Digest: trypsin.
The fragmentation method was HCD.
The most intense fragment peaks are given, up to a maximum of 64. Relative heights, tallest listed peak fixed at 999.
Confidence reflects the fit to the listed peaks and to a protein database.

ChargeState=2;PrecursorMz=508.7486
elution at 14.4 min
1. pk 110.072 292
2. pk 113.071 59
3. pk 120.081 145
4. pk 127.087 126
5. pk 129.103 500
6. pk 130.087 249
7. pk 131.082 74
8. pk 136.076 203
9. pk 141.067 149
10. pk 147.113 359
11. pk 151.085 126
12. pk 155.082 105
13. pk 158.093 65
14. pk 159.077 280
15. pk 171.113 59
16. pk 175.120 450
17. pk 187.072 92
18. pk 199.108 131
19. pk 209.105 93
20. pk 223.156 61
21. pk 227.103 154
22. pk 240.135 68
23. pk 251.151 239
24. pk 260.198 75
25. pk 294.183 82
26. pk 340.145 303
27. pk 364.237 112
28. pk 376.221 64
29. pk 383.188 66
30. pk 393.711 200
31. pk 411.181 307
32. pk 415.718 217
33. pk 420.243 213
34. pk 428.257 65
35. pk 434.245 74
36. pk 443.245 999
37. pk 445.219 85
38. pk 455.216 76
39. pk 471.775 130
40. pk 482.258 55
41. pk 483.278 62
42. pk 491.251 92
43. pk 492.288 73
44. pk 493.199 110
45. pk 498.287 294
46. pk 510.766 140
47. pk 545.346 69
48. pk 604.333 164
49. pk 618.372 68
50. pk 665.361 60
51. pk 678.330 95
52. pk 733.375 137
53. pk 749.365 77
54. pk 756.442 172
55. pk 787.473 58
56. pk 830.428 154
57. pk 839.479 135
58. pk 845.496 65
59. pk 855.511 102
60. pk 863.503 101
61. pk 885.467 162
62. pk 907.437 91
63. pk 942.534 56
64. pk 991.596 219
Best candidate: GEPEIDTQK (confident)
Modified residues: none
Elemental formula: C42H69N11O18
Calculated mass: 1015.4822 Da
Mass error: +0.4 ppm
Intensity explained: 23%
Bond coverage: 6 of 8
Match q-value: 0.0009
Order not shown by the fragments: G1-E2, T7-Q8
Annotated peaks:
- 129.103: y1-18
- 130.087: y1-17
- 147.113: y1
- 159.077: a2
- 187.072: b2
- 376.221: y3
- 415.718: y7^2+
- 491.251: y4
- 604.333: y5
- 733.375: y6
- 830.428: y7